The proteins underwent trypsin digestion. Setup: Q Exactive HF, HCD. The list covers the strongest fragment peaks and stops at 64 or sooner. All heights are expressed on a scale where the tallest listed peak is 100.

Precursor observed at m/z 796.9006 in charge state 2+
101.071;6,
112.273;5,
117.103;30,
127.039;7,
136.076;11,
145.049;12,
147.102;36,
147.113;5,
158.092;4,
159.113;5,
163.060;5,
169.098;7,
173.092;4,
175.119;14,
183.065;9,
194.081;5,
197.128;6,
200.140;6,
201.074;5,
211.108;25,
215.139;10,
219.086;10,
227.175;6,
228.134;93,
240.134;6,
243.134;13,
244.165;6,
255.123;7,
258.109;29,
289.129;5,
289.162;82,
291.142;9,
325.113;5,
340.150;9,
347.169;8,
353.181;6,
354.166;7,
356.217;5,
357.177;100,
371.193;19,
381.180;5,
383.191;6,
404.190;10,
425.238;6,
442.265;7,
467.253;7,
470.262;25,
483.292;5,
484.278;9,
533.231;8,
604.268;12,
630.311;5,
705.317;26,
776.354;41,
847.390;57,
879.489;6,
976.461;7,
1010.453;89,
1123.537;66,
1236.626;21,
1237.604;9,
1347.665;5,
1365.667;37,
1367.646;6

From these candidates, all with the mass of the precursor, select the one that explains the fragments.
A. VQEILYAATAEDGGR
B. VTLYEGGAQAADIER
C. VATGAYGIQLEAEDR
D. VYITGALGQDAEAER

A
Match counts for b and y ions: 15 for A, 1 for B, 1 for C and 1 for D.

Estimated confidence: secure
Peak labels:
immonium Q: 101.071
immonium Y: 136.076
y1-NH3: 158.092
int(AT): 173.092
y1: 175.119
a2: 200.140
b2-NH3: 211.108
int(EI-CO): 215.139
int(IL): 227.175
b2: 228.134
int(EI): 243.134
int(QE): 258.109
y3: 289.162
b3-NH3: 340.150
int(QEI-H2O): 353.181
int(EIL): 356.217
b3: 357.177
int(QEI): 371.193
y4: 404.190
a4: 442.265
b4: 470.262
int(QEIL): 484.278
y5: 533.231
y6: 604.268
y7: 705.317
y8: 776.354
y9: 847.390
y10: 1010.453
y11: 1123.537
y12: 1236.626
y13-H2O: 1347.665
y13: 1365.667